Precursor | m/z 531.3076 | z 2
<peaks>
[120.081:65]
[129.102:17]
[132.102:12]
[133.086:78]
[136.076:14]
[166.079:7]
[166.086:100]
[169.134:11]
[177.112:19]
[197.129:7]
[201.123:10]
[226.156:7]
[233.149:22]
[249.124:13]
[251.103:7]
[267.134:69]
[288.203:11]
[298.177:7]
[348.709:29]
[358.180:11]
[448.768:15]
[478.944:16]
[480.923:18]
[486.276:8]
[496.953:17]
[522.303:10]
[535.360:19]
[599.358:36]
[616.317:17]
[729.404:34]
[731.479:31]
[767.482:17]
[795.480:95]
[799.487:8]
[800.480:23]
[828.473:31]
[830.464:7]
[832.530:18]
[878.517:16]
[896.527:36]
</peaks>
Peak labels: 166.086 = y1; 795.480 = b7; 267.134 = y2; 120.081 = F immonium; 896.527 = b8; 599.358 = b5; 731.479 = b7-64; 348.709 = b6^2+; 535.360 = b5-64; 832.530 = b8-64; 767.482 = a7; 878.517 = b8-18; 448.768 = b8^2+; 249.124 = y2-18; 169.134 = int PV-28; 358.180 = int PIM(ox); 201.123 = int VT; 522.303 = p-18^2+; 486.276 = b4; 197.129 = int PV; 298.177 = int PVT; 226.156 = b2
Putative IDs: {"KPIM(ox)LPVTF": "confident, 99%"}
Formula: C51H84N10O12S
Calculated mass: 1060.5991 Da
Share of listed intensity explained: 64%
Bond coverage: 6 of 8
Species: Homo sapiens
Observed mass: 1060.601 Da
Order not shown by the fragments: K1-P2, I3-M4

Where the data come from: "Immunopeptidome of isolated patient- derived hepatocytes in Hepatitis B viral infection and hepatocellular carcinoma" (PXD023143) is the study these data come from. The analysed material came from Homo sapiens. Sample details: extract: HLA-I bound peptides (immunoprecipitation). Peptides analyzed as is, no protease digest. Acquisition: HCD on Orbitrap Fusion Lumos.